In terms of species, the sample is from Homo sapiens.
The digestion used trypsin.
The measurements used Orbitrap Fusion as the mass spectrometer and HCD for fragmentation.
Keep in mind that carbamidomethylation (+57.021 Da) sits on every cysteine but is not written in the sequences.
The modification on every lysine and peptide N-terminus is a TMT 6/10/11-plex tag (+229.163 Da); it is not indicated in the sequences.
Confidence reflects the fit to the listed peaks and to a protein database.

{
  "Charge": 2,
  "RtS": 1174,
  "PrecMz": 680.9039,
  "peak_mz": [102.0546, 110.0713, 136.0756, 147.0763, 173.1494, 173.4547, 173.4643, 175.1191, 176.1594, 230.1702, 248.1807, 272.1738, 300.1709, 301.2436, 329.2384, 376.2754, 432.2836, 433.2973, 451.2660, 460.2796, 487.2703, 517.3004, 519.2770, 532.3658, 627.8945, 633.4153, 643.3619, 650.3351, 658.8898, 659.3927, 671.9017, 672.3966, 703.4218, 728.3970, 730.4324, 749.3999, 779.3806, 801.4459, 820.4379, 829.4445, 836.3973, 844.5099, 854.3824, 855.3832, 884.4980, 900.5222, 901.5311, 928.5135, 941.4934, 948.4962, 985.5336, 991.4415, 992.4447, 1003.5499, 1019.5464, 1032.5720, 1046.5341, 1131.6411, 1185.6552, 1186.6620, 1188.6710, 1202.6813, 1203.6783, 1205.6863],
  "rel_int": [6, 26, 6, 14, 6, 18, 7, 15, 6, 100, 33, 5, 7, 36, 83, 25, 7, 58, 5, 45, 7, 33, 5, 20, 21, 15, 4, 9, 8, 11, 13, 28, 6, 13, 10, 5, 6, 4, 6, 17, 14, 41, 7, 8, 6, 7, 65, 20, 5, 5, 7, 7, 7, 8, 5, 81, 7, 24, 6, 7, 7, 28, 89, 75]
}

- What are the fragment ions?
  230.1702 -> cleaved tag | 329.2384 -> b1 | 1032.5720 -> y8 | 901.5311 -> y7 | 433.2973 -> y2 | 460.2796 -> b2 | 844.5099 -> y6 | 301.2436 -> a1 | 517.3004 -> b3 | 672.3966 -> precursor-NH3²⁺ | 376.2754 -> y1 | 532.3658 -> y3 | 928.5135 -> b7 | 829.4445 -> b6 | 633.4153 -> y4 | 671.9017 -> precursor-H2O²⁺ | 728.3970 -> b5 | 730.4324 -> y5-NH3 | 985.5336 -> b8 | 432.2836 -> a2 | 900.5222 -> a7 | 884.4980 -> y7-NH3 | 451.2660 -> y7²⁺ | 801.4459 -> a6

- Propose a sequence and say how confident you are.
  * VMGPNTVGK (0.99)

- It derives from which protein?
  Ciliary microtubule associated protein 1A (CIMAP1A, Q96PU9), residues 147 to 155.

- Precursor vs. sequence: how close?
  Theory gives m/z 680.9048; the error is then -1.3 ppm.

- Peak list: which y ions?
  y1, y2, y3, y4, y6, y7 and y8.

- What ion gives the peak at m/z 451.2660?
  The peak at m/z 451.2660 is the ion y7²⁺, which here means the last 7 residues (GPNTVGK), charge 2+.